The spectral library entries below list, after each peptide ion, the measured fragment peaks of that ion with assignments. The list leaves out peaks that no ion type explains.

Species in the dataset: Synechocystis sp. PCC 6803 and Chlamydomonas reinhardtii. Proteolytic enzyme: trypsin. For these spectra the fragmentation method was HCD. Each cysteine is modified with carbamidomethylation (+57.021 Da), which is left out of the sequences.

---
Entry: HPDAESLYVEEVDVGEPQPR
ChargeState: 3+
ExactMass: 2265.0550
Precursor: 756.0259
peakList:
  136.075: 467  # Imm-Y
  215.102: 90  # int(VD)
  226.118: 69  # int(PQ)
  229.118: 159  # int(VE)
  235.118: 113  # b2
  255.145: 100  # y2-NH3
  259.093: 200  # int(EE)
  263.139: 57  # int(YV)
  272.172: 154  # y2
  340.150: 58  # int(VEE-H2O)
  358.160: 126  # int(VEE)
  457.206: 185  # b8++
  497.282: 752  # y4
  506.741: 183  # b9++
  532.212: 64  # b5-H2O
  571.255: 72  # b10++
  619.242: 67  # b6-H2O
  626.324: 168  # y5
  635.777: 54  # b11++
  637.255: 73  # b6
  683.344: 1000  # y6
  732.330: 203  # b7-H2O
  750.339: 473  # b7
  782.411: 347  # y7
  885.406: 76  # a8
  897.438: 812  # y8
  913.401: 860  # b8
  994.462: 74  # b9-H2O
  996.511: 178  # y9
  1012.473: 384  # b9
  1125.551: 114  # y10
  1141.514: 164  # b10
  1252.552: 60  # b11-H2O
  1254.587: 143  # y11
  1270.553: 181  # b11
  1484.651: 103  # b13
ID confidence: 0.99

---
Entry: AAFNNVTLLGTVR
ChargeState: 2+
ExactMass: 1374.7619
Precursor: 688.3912
peakList:
  120.081: 373  # Imm-F
  143.081: 61  # b2
  175.118: 69  # y1
  229.092: 72  # int(NN)
  262.118: 114  # int(FN)
  376.158: 51  # int(FNN)
  432.256: 178  # y4
  545.336: 115  # y5
  658.423: 149  # y6
  759.470: 1000  # y7
  858.539: 225  # y8
  972.580: 158  # y9
  1086.624: 263  # y10
ID confidence: 0.99

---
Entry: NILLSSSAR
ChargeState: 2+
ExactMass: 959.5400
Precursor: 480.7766
peakList:
  175.119: 63  # y1
  199.181: 41  # int(IL-CO)
  200.139: 979  # a2
  227.174: 28  # int(IL)
  228.134: 410  # b2
  229.128: 26  # y2-NH3
  341.218: 146  # b3
  507.252: 355  # y5
  620.335: 570  # y6
  733.419: 1000  # y7
ID confidence: 0.99

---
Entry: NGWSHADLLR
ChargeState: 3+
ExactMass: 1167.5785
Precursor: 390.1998
peakList:
  155.045: 295  # b2-NH3
  159.091: 172  # Imm-W
  175.119: 247  # y1
  197.103: 184  # int(SH-CO)
  225.098: 488  # int(SH)
  244.107: 128  # int(GW)
  288.202: 336  # y2
  362.708: 592  # y6++
  397.219: 133  # y7-H2O++
  401.286: 334  # y3
  406.224: 961  # y7++
  490.750: 429  # y8-NH3++
  516.313: 299  # y4
  587.348: 1000  # y5
  724.409: 184  # y6
  811.441: 152  # y7
ID confidence: 0.99